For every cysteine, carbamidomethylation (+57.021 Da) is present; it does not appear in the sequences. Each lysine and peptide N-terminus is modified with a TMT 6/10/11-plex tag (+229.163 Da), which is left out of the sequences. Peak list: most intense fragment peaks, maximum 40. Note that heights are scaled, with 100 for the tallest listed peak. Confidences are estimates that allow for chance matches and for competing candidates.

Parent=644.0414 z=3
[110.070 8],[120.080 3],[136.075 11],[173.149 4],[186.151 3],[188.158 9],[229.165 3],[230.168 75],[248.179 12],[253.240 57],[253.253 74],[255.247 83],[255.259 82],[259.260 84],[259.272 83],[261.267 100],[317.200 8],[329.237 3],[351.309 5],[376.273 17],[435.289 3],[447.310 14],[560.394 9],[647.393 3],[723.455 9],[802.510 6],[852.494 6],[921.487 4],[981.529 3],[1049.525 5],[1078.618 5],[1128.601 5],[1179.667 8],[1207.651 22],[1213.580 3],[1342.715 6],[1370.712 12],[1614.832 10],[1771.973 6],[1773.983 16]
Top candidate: SQKFEEYLAK
Reliability: 0.90
Modified residues: only the fixed ones
Formula: C81[13C]12H147N16[15N]3O24
Calculated monoisotopic mass: 1929.1180 Da
Mass error: -8.1 ppm
Cleavages seen: 8 of 9
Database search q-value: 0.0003
From protein: 2-oxoglutarate dehydrogenase, mitochondrial (MGAL_10B090584, A0A8B6D0A9)
Location: 236-245
Protein's organism: Mytilus galloprovincialis
Residues whose order the peaks leave open: Q2-K3
Matched peaks: y1 (376.273); y2 (447.310); y3 (560.394); y4 (723.455); y5 (852.494); y6 (981.529); y7 (1128.601); b1 (317.200); b3 (802.510); b5 (1078.618); b6 (1207.651); b7 (1370.712); a6 (1179.667); F immonium (120.080); Y immonium (136.075); whole tag (230.168)

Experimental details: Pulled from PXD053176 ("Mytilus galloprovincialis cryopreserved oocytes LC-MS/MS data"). The sample under study is from Mytilus galloprovincialis. Conditions of this sample: material: oocytes; multiplexed conditions: seawater control, DMSO 1.5 M, ethylene glycol 1.5 M, each cryoprotectant with flash freezing or monitored slow freezing; fraction: 7. enzyme=trypsin. Instrument | LTQ Orbitrap Elite.